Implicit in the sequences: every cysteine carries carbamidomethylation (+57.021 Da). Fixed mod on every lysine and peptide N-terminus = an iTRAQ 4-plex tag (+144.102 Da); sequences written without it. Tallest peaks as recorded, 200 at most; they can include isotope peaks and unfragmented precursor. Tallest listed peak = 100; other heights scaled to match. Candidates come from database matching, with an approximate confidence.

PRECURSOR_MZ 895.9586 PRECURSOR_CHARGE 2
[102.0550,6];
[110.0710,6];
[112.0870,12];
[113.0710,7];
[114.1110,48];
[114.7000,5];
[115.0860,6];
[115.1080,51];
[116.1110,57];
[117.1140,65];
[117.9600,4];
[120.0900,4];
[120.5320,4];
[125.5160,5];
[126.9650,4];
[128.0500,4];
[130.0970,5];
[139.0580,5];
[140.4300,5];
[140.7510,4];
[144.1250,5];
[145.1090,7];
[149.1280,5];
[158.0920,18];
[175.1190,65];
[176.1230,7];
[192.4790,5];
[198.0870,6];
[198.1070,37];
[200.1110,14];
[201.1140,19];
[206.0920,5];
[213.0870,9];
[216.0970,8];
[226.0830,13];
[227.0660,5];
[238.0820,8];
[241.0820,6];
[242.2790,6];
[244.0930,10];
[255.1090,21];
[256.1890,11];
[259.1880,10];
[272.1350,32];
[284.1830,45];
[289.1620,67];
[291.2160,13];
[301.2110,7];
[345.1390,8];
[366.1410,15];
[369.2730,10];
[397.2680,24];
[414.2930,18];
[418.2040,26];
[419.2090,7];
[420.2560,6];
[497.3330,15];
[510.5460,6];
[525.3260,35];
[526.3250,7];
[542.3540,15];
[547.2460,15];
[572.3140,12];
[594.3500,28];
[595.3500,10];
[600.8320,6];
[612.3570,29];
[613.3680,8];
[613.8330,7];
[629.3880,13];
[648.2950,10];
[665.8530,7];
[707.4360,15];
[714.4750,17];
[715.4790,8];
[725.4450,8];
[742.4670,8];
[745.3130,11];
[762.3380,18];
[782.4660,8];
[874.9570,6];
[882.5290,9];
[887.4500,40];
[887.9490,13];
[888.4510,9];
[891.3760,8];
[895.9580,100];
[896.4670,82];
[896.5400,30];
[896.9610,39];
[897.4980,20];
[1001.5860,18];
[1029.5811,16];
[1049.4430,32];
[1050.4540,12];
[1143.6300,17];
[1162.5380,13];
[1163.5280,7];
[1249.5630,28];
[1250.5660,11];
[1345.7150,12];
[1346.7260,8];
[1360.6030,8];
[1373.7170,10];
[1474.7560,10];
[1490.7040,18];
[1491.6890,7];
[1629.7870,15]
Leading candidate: RLQSIGTENTEENR (confidence 99%)
Modified residues: only the fixed ones | Formula: C69[13C]3H123N24[15N]O28 | Monoisotopic mass: 1789.9040 Da | Mass error: -0.8 ppm | Bond coverage: 12 of 13 | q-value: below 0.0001 | Neutral mass: 1789.903 Da | Order not shown by the fragments: G6-T7
Peak annotations: 175.1190 y1; 289.1620 y2; 418.2040 y3; 547.2460 y4; 648.2950 y5; 762.3380 y6; 891.3760 y7; 1049.4430 y9; 1162.5380 y10; 1249.5630 y11; 1490.7040 y13; 301.2110 b1; 414.2930 b2; 542.3540 b3; 629.3880 b4; 742.4670 b5; 1029.5811 b8; 1143.6300 b9; 572.3140 b9^2; 1373.7170 b11; 158.0920 y1-17; 272.1350 y2-17; 745.3130 y6-17; 1360.6030 y12-17; 397.2680 b2-17; 525.3260 b3-17; 612.3570 b4-17; 725.4450 b5-17; 782.4660 b6-17; 882.5290 b7-18; 613.8330 b10-18^2; 714.4750 a5; 1001.5860 a8; 1345.7150 a11; 887.4500 prec-17^2; 895.9580 prec^2; 198.0870 int QS-18; 216.0970 int QS; 226.0830 int EN-18; 244.0930 int EN; 345.1390 int TEN; 102.0550 Imm-E; 112.0870 Imm-R-17; 145.1090 intact tag; 114.1110 reporter; 115.1080 reporter; 116.1110 reporter; 117.1140 reporter; 176.1230 y1 iso1; 419.2090 y3 iso1; 526.3250 b3-17 iso1; 715.4790 a5 iso1; 887.9490 prec-17^2 iso1; 888.4510 prec-17^2 iso2; 896.4670 prec^2 iso1; 896.9610 prec^2 iso2; 1050.4540 y9 iso1; 1250.5660 y11 iso1; 1346.7260 a11 iso1

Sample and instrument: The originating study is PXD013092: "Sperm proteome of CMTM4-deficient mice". Source organism: Mus musculus. Conditions of this sample: material: sperm; itraq mix: Cmtm4 knockout and wild type. Digest: trypsin. MS instrument: Q Exactive.